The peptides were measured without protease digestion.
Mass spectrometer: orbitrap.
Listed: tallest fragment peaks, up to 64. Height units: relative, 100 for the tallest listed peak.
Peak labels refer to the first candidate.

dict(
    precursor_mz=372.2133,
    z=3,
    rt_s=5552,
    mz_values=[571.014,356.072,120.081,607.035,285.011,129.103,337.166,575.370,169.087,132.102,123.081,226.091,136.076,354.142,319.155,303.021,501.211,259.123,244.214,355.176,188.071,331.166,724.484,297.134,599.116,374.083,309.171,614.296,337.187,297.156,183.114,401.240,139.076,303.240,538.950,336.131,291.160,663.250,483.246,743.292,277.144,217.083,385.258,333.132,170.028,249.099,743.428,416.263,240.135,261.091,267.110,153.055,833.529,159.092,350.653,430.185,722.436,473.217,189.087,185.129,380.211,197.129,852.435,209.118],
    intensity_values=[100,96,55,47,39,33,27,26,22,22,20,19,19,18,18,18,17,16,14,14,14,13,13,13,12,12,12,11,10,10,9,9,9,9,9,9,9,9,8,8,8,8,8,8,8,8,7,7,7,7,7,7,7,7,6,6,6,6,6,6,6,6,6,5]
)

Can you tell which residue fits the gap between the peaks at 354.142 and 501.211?
The gap amounts to 147.069; the matching residue is phenylalanine (F) at residue mass 147.068.

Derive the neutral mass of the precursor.
Computed: 1113.618 Da. Method: (m/z − 1.00728) × 3.

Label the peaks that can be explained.
120.081 -> imm(F), 132.102 -> y1, 189.087 -> a2, 217.083 -> b2, 336.131 -> b3-H2O, 354.142 -> b3, 473.217 -> a4, 501.211 -> b4, 614.296 -> b5, 852.435 -> b7-H2O

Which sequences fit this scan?
- SEHFLKQLL | 0.99

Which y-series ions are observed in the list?
y1.